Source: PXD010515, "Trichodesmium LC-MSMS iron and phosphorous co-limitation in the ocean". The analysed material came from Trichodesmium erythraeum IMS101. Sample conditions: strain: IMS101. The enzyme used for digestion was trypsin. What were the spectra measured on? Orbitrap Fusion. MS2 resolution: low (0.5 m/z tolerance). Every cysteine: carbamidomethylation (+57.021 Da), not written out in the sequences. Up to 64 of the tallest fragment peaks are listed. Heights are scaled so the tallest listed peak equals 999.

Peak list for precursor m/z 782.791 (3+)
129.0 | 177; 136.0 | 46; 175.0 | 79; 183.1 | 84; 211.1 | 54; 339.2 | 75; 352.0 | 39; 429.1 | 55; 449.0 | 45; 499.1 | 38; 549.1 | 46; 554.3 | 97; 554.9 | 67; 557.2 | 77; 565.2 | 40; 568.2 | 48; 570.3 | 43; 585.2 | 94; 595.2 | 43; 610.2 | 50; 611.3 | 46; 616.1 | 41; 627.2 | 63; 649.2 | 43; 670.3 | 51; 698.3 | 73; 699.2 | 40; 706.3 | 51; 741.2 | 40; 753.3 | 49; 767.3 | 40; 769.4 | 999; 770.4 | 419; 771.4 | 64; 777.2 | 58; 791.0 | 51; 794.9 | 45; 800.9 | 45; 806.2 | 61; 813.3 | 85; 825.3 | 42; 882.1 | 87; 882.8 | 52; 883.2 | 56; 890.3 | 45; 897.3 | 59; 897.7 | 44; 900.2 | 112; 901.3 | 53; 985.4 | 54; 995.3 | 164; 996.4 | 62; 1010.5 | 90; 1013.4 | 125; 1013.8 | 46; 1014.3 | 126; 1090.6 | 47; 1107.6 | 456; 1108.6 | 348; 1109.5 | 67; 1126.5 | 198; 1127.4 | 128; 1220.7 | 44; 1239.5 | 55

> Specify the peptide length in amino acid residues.
A total of 21 residues.

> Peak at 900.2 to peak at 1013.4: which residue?
A gap of 113.2 fits leucine or isoleucine (L/I), residue mass 113.1.

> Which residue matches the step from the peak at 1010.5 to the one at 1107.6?
With a residue mass of 97.1, proline (P) matches the gap of 97.1.

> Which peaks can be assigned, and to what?
175.0	y(1) +R
769.4	y(7)
1010.5	y(9) +LK
1107.6	y(10) +P
554.3	y(10)^2
1220.7	y(11) +L
585.2	b(5)
698.3	b(6) +I
813.3	b(7) +D
900.2	b(8) +S
1013.4	b(9) +I
1126.5	b(10) +I
1239.5	b(11) +L
1090.6	y(10)-NH3
568.2	b(5)-NH3
995.3	b(9)-H2O
557.2	a(5)
985.4	a(9)
699.2	b(6) 13C
770.4	y(7) 13C
901.3	b(8) 13C
1108.6	y(10) 13C
1127.4	b(10) 13C

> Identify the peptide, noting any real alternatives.
FADNHIDSIILPLKPGTLLLR, almost certain, 99%

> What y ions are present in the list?
y1, y7, y9, y10 and y11.

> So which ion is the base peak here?
The ion y(7) accounts for m/z 769.4: the last 7 residues (PGTLLLR), charge 1+.